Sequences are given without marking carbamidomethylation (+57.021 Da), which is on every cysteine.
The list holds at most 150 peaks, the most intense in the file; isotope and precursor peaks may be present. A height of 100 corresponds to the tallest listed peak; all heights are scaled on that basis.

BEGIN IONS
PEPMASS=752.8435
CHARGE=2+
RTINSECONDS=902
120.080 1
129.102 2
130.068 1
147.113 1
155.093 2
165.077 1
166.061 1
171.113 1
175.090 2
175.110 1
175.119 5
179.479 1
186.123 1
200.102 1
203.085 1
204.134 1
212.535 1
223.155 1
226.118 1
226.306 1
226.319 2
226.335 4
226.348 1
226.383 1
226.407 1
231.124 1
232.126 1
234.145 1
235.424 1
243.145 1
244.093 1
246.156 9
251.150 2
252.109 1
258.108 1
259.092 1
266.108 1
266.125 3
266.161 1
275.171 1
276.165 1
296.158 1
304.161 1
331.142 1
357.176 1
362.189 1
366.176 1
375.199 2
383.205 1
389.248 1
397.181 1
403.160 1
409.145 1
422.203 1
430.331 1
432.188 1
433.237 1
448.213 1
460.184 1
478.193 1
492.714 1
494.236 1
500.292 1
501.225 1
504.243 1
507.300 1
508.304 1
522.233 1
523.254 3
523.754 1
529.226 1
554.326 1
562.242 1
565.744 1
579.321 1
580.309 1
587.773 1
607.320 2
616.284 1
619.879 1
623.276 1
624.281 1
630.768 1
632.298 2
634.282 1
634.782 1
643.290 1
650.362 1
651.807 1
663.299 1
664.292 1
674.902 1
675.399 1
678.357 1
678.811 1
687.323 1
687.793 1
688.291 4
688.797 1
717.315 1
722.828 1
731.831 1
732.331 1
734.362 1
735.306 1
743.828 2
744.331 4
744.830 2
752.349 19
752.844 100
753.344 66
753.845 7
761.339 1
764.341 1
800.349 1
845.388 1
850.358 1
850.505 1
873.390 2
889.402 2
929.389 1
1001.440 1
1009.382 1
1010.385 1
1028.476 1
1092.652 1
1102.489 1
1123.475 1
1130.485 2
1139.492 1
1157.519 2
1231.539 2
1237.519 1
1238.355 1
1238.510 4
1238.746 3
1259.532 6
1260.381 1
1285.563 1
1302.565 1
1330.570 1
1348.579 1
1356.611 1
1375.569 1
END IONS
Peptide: MAQERQEQEEAR [high, 99%]
Modifications: none
Chemical formula: C58H97N21O24S
Error: -0.8 ppm
Bonds covered: 11 of 11
Source protein: Src substrate cortactin (Cttn, Q66HL2)
Position in protein: 340-351
Order not fixed by the main ion series: none
Fragment ions: precursor++ 752.844, precursor++ iso1 753.344, y2 246.156, precursor++ iso2 753.845, b10 1259.532, y1 175.119, y8++ 523.254, b9 1130.485, y7 889.402, y9-NH3 1157.519, a10 1231.539, b7 873.390, y5 632.298, y3 375.199, a2 175.090, precursor-H2O++ 743.828, b11 1330.570, y8-NH3 1028.476, b2 203.085, b8 1001.440, y10-NH3 1285.563, a11 1302.565, y6 761.339, b3 331.142, b5 616.284, y8++ iso1 523.754, b4 460.184, a7 845.388, b8++ 501.225, y11-NH3 1356.611, internal-QE 258.108, internal-AQ 200.102, y11++ 687.323, y10++ 651.807, a9 1102.489, y10-NH3++ 643.290, y4 504.243, y9++ 587.773, b8-NH3++ 492.714, b9++ 565.744, y11-NH3++ 678.811, internal-EE 259.092, a4 432.188

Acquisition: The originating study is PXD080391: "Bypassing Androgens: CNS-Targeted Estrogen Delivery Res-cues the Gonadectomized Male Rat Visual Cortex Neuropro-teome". The origin of the sample is Rattus norvegicus. Sample details: strain: Brown Norway; material: visual cortex. The protein sample was treated with trypsin for digestion. The instrument in this experiment was Orbitrap Exploris 480.